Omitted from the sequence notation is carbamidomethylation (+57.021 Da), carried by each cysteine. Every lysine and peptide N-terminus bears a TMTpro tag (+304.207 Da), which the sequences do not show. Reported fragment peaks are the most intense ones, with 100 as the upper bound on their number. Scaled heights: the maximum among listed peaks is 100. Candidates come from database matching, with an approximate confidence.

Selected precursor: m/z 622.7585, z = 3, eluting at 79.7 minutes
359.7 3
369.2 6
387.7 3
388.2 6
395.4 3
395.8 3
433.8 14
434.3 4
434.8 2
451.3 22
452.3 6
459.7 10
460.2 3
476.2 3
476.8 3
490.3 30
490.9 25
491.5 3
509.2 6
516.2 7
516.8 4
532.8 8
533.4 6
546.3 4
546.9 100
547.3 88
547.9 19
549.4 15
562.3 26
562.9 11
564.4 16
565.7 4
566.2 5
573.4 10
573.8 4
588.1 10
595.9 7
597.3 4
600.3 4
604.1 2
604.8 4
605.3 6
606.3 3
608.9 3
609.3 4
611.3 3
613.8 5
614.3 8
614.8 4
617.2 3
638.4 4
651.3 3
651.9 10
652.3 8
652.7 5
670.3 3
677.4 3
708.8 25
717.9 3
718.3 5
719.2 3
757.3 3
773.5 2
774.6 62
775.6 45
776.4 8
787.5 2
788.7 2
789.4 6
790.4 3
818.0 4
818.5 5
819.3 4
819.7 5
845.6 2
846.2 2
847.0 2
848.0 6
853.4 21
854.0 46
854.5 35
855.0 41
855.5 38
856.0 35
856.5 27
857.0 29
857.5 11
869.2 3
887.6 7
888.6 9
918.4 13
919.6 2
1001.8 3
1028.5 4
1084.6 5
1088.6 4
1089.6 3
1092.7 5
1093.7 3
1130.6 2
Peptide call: KEILPLIK (prob. 99%)
PTMs: only the fixed ones
Elemental formula: C70[13C]21H159N13[15N]6O20
Monoisotopic mass: 1865.2535 Da
Mass error: +0.1 ppm
Bonds covered: 6 of 7
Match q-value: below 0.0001
Protein match: Secreted protein (KY5_0992, A0A291Q2L7)
Identified fragments:
ion	m/z
b2^2+	433.8
y1	451.3
y1 iso1	452.3
b3^2+	490.3
b4^2+	546.9
y2	564.4
b6^2+	651.9
y3	677.4
b7^2+	708.8
y4	774.6
y5	887.6
b4	1092.7
b4 iso1	1093.7

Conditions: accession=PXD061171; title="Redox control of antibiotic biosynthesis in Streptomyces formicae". Biological source: Streptomyces formicae. Experimental condition: material: whole-cell biomass; medium: SFM agar; time: 5 days growth. Peptides were produced with trypsin as the protease. Mass spectrometer: Orbitrap Eclipse. Fragmentation method: CID. Fragment masses are of low resolution, good to about 0.5 m/z.